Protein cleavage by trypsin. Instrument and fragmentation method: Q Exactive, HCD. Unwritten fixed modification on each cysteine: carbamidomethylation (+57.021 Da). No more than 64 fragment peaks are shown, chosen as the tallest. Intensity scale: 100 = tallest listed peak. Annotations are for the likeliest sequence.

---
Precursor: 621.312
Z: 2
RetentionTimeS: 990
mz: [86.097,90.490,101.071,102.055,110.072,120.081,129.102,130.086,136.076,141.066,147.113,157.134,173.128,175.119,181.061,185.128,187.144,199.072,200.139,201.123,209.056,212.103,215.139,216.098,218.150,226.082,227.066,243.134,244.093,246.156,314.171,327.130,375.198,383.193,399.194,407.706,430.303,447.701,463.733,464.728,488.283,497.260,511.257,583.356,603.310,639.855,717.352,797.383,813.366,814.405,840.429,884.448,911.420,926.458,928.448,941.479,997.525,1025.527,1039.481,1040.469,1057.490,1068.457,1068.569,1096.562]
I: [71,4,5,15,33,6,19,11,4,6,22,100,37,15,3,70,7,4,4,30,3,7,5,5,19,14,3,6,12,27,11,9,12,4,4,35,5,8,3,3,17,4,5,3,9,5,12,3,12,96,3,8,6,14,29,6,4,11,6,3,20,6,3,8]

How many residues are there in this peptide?
Peptide length = 11 residues.

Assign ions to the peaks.
y1 +R at 175.119, y2 +A at 246.156, y3 +E at 375.198, y4 +I at 488.283, y5 +D at 603.310, y6 +N at 717.352, y7 +P at 814.405, y7(2+) at 407.706, y8 +N at 928.448, y8(2+) at 464.728, y9 +E at 1057.490, b2 +AL at 185.128, b3 +E at 314.171, y7-17 at 797.383, y7-17(2+) at 399.194, y8-17 at 911.420, y9-18 at 1039.481, y9-17 at 1040.469, a2 at 157.134, internal NP at 212.103, internal LE-28 at 215.139, internal EN-28 at 216.098, internal EN-18 at 226.082, internal LE at 243.134, internal EN at 244.093, internal PND at 327.130, imm. L/I at 86.097, imm. E at 102.055

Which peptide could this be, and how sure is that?
1. ALENPNDIEAR, 0.99

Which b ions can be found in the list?
b2 and b3.

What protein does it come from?
Iron-containing alcohol dehydrogenase (Cthe_0394, A3DCF3, Acetivibrio thermocellus), residues 231 to 241.

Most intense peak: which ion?
For m/z 157.134, the assignment is a2: the first 2 residues (AL), charge 1+, minus CO.

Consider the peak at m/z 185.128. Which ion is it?
The signal at m/z 185.128 is annotated b2: the first 2 residues (AL), charge 1+.